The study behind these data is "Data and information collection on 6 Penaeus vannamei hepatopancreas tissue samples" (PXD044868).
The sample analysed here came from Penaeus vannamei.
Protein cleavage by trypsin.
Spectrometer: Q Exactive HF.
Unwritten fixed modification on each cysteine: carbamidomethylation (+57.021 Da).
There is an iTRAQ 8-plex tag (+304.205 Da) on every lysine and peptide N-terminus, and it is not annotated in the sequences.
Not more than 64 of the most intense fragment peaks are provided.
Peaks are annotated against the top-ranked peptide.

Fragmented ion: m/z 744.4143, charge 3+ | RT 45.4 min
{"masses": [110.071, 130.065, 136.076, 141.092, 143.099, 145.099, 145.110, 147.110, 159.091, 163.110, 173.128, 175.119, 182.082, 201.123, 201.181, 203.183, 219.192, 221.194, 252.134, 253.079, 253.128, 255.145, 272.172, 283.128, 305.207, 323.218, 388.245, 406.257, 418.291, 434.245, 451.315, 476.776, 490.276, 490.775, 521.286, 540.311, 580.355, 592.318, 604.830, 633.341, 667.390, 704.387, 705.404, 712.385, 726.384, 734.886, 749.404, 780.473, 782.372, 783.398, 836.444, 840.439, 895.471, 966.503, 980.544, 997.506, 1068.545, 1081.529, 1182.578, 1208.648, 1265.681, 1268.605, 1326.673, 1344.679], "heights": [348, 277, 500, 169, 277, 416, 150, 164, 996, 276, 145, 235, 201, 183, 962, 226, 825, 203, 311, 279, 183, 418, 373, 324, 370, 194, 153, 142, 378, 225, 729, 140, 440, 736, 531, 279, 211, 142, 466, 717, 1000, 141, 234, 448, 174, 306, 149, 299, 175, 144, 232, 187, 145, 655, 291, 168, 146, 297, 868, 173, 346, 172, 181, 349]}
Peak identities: 451.315 is y1, 580.355 is y2, 667.390 is y3, 780.473 is y4, 980.544 is b5, 490.775 is b5^2, 540.311 is b6^2, 1208.648 is b7, 604.830 is b7^2, 1265.681 is b8, 633.341 is b8^2, 726.384 is b9^2, 136.076 is immonium Y, 159.091 is immonium W
Likeliest peptide: RNIYEVEGWISEK
Probability: 99%
Runners-up: none found
Molecular formula: C87[13C]14H159N25[15N]2O29
Calculated mass: 2230.2207 Da
Precursor mass error: +0.1 ppm
Matched intensity: 32%
Precursor neutral mass: 2230.221 Da
Cleavage: one end was not made by the enzyme